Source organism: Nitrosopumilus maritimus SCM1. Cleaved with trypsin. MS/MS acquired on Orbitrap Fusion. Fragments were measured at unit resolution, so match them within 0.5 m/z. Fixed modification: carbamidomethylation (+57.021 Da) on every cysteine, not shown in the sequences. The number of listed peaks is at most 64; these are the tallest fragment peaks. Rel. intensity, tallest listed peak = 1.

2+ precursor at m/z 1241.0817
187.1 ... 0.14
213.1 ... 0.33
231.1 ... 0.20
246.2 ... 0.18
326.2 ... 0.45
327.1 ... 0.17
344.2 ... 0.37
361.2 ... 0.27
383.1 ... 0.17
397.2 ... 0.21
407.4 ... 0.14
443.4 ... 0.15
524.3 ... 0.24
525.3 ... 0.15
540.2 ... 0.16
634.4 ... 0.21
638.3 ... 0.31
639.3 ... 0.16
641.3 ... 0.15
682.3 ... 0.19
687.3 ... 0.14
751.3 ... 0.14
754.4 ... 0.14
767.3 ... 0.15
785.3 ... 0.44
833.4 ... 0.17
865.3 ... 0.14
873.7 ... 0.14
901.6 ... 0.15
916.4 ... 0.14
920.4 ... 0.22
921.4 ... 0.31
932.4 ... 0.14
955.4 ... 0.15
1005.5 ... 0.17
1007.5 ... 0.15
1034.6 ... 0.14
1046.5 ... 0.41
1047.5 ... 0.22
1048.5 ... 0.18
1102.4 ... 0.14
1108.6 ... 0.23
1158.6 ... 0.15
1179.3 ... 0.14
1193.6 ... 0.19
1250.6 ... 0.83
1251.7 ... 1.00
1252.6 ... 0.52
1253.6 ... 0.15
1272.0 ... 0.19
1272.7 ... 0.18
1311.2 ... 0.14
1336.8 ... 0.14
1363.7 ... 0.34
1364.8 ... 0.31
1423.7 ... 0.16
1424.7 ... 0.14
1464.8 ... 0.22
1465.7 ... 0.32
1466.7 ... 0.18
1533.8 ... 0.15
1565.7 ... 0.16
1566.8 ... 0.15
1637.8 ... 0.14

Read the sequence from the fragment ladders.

The uncharged mass of the precursor at m/z 1241.0817 (2+) is 2480.149 Da.

y ions read from the C-terminal end; the starting point is water plus a proton (19.018):
y2 246.2: +227.2 = a gap that may be A + R, or K/Q + V, or L/I + N (this step gives no order)
y3 361.2: +115.0 = D
y4 524.3: +163.1 = Y
y5 638.3: +114.0 = N
y6 785.3: +147.0 = F
y7 932.4: +147.1 = F
y8 1046.5: +114.1 = N
y9 1193.6: +147.1 = F
y10 1250.6: +57.0 = G
y11 1363.7: +113.1 = L/I
y12 1464.8: +101.1 = T
y13 1565.7: +100.9 = T
Final y -> MH+: 915.5 = unidentified residues

b ions: N-terminus first, starting mass one proton (1.007):
b2 231.1: +230.1 = a gap that may be D + D, or E + T, or M + V (this step gives no order)
b3 344.2: +113.1 = L/I
b4 443.4: +99.2 = V
b6 687.3: +243.9 = a gap that may be D + E, or F + P, or L/I + M, or M(+15.99) + P (this step gives no order)
b8 916.4: +229.1 = a gap that may be D + N, or K/Q + T (this step gives no order)

These singly charged ions give only part of the sequence: [230.1 Da]LV[243.9 Da][229.1 Da]TTLGFNFFNYD[227.2 Da]. L is written for L/I.

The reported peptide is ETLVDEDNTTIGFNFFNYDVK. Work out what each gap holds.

ET accounts for the 230.1 gap (calc. 230.090).
DE accounts for the 243.9 gap (calc. 244.070).
DN accounts for the 229.1 gap (calc. 229.070).
VK accounts for the 227.2 gap (calc. 227.163).
Calculated mass 2480.138 Da; observed 2480.149 Da.

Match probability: 99%
Fragment annotation:
213.1,b2-H2O
231.1,b2
246.2,y2
326.2,b3-H2O
344.2,b3
361.2,y3
443.4,b4
524.3,y4
540.2,b5-H2O
638.3,y5
639.3,y5 isotope
682.3,y11^2
687.3,b6
785.3,y6
916.4,b8
932.4,y7
1046.5,y8
1047.5,y8 isotope
1193.6,y9
1250.6,y10
1363.7,y11
1364.8,y11 isotope
1464.8,y12
1565.7,y13
1566.8,y13 isotope